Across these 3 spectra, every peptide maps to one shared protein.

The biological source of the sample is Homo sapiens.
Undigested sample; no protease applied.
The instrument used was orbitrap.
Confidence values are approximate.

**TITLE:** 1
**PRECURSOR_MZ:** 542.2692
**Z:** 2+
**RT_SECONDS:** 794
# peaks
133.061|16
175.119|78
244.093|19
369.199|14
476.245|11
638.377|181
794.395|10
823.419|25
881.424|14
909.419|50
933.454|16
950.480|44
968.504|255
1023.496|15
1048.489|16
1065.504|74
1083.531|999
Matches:
* DQSDIRGHR | very strong
Marked peaks: 1083.531 (p) | 968.504 (y8) | 175.119 (y1) | 909.419 (b8) | 823.419 (y7-NH3) | 244.093 (b2) | 881.424 (a8) | 369.199 (y3) | 476.245 (y8-NH3²⁺)

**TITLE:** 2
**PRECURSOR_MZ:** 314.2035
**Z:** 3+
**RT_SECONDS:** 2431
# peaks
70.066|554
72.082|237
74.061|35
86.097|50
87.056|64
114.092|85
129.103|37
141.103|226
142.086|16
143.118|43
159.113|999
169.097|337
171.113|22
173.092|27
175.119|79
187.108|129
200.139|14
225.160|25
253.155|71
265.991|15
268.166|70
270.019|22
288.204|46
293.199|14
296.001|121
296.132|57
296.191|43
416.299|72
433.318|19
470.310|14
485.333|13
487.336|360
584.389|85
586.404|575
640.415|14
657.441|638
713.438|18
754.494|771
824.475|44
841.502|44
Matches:
* SVPAVAKLR | very strong
Marked peaks: 159.113 (a2) | 754.494 (y7) | 657.441 (y6) | 586.404 (y5) | 70.066 (imm(P)) | 487.336 (y4) | 169.097 (b2-H2O) | 72.082 (imm(V)) | 187.108 (b2) | 175.119 (y1) | 416.299 (y3) | 268.166 (int. VPA) | 86.097 (imm(L/I)) | 288.204 (y2) | 143.118 (int. AV-CO) | 171.113 (int. AV) | 640.415 (y6-NH3) | 200.139 (y3-NH3²⁺) | 470.310 (y4-NH3)

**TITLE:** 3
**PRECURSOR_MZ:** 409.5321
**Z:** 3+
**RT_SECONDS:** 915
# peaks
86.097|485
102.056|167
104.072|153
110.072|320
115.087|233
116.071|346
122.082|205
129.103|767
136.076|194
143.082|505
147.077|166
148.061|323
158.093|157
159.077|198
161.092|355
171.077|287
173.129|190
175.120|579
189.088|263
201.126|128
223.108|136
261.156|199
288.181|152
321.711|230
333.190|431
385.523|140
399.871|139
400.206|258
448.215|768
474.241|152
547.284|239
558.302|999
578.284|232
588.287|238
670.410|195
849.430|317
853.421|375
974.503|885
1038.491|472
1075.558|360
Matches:
* STM[+15.9949]RTSVDSAR | very strong
Marked peaks: 974.503 (y9-CH4SO) | 448.215 (y4) | 175.120 (y1) | 1038.491 (y9) | 333.190 (y3) | 1075.558 (y10-CH4SO) | 161.092 (a2) | 171.077 (b2-H2O) | 189.088 (b2) | 547.284 (y5) | 158.093 (y1-NH3)

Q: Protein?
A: Lon protease homolog 2, peroxisomal (LONP2, Q86WA8).

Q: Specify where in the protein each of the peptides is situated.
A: STMRTSVDSAR (27-37), SVPAVAKLR (164-172), DQSDIRGHR (406-414).

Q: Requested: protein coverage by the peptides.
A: A total of 29 of 852 residues (3%).